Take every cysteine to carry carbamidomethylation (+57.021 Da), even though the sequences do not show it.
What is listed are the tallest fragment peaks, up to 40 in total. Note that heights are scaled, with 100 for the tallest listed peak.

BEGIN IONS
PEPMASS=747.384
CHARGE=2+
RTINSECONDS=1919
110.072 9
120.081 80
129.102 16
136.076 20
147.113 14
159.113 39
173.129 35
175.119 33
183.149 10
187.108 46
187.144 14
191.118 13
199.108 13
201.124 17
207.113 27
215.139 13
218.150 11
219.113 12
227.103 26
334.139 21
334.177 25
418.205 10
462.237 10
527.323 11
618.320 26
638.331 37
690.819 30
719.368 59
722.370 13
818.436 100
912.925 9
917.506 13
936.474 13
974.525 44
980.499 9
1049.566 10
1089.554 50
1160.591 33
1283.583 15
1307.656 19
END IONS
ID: SVFAN[Deamidated]GVVTSIQDR
Probability correct: 0.99
Calculated monoisotopic mass: 1492.7522 Da; Share of listed intensity explained: 67%; Observed mass: 1492.753 Da; Order taken from the database: S1-V2, S10-I11, Q12-D13
Explained peaks: 175.119 is y1; 418.205 is y3; 618.320 is y5; 719.368 is y6; 818.436 is y7; 917.506 is y8; 974.525 is y9; 1089.554 is y10; 1160.591 is y11; 1307.656 is y12; 187.108 is b2; 334.177 is b3; 159.113 is a2; 173.129 is internal VT-CO; 191.118 is internal FA-CO; 201.124 is internal VT; 219.113 is internal FA; 334.139 is internal FAN[Deamidated]; 120.081 is imm(F)

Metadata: The analysed material came from Homo sapiens. Recorded for this sample: run type: fraction series; strain: Hep3B; material: cells; health: hepatocellular carcinoma; method: Q Exactive, data-dependent LC-MS/MS; fraction: fraction 5. The fragments were produced by HCD.